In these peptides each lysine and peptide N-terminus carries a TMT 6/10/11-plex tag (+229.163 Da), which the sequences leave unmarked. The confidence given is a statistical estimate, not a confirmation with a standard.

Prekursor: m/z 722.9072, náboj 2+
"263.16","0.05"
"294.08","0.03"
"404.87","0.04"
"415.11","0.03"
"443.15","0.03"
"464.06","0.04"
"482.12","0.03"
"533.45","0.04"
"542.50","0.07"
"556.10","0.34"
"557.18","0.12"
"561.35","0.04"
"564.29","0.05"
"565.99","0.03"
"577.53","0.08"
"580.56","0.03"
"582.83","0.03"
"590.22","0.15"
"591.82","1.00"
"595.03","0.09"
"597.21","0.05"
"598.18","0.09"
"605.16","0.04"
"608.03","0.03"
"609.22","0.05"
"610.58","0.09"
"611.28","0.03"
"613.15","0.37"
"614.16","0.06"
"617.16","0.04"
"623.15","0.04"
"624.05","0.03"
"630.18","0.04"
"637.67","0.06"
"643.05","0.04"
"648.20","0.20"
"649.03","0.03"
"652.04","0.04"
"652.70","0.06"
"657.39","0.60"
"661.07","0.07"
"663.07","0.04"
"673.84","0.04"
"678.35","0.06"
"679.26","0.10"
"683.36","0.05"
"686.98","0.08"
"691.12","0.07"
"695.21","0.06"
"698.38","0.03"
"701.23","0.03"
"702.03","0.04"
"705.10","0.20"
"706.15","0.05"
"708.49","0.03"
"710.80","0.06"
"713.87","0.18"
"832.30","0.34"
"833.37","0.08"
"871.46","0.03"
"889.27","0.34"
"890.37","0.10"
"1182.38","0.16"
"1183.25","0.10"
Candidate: NVFELGPPVML - 0.99
Modified residues: only the fixed ones
Molecular formula: C65[13C]4H110N13[15N]O17S
Monoisotopic mass: 1443.7999 Da
Error: -0.0 ppm
Explained intensity: 37%
Bonds covered: 5 of 10
Precursor neutral mass: 1443.800 Da
Peptide ends: one end was not made by the enzyme
Stretches of unproven order: N1-V2, E4-L5, P7-V9, M10-L11
Interpreted peaks: a(2) 415.11 | b(2) 443.15 | y(5) 556.10 | y(5) M+1 557.18 | b(3) 590.22 | y(6) 613.15 | y(6) M+1 614.16 | b(4)-H2O 701.23 | p-H2O++ 713.87 | b(5) 832.30 | b(5) M+1 833.37 | b(6) 889.27 | b(6) M+1 890.37 | b(9) 1182.38 | b(9) M+1 1183.25

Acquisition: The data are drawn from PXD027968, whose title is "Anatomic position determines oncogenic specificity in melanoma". Species sampled: Homo sapiens. Sample details: strain: WM3918; material: melanoma cells; genotype: CRKL overexpression; extract: anti-V5 immunoprecipitation; multiplexed groups: V5-tagged CRKL bait (6 replicates) and untagged CRKL control (5 replicates). The peptides come from proteins digested with trypsin. Spectra were recorded on Orbitrap Fusion Lumos using CID fragmentation. Fragments were measured at unit resolution, so match them within 0.5 m/z.